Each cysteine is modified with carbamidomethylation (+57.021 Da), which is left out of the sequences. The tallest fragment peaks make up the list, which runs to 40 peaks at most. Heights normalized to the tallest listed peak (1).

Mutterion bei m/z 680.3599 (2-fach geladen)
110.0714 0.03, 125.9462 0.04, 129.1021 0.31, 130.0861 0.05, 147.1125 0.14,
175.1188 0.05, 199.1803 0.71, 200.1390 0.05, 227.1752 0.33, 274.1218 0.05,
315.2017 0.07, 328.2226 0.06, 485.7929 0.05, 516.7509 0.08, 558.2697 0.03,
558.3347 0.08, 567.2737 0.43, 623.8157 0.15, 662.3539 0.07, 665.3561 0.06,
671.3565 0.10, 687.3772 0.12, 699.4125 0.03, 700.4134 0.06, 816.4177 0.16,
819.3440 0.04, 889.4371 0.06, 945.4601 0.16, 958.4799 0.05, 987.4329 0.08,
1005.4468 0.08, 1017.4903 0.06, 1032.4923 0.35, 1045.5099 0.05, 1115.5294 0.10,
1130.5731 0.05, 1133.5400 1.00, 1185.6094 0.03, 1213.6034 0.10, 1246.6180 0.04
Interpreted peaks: [(129.1021, "y1-H2O"), (130.0861, "y1-NH3"), (147.1125, "y1"), (199.1803, "a2"), (200.1390, "y2-H2O"), (227.1752, "b2"), (315.2017, "y3"), (328.2226, "b3"), (516.7509, "y9++"), (558.2697, "y10-H2O++"), (558.3347, "y5"), (567.2737, "y10++"), (623.8157, "y11++"), (671.3565, "precursor-H2O++"), (687.3772, "y6"), (816.4177, "y7"), (945.4601, "y8"), (958.4799, "b8"), (1032.4923, "y9"), (1045.5099, "b9"), (1115.5294, "y10-H2O"), (1133.5400, "y10"), (1185.6094, "a11"), (1213.6034, "b11"), (1246.6180, "y11")]
Proposed peptides:
1. LITSEEERSPAK 0.99
Molecular formula: C57H98N16O22
Monoisotopic mass: 1358.7042 Da
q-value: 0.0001
Source protein: TP53-binding protein 1 (TP53BP1, Q12888)
Location: 1670-1681
Protein's organism: Homo sapiens
Neutral mass: 1358.705 Da
Residues the ladder does not order: P10-A11

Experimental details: The material is from Homo sapiens. Experimental condition: material: right atrium biopsy; clinical group: mitral valve regurgitation; fraction: 2. Proteins were proteolysed with trypsin. How were the spectra acquired? On Q Exactive, using HCD.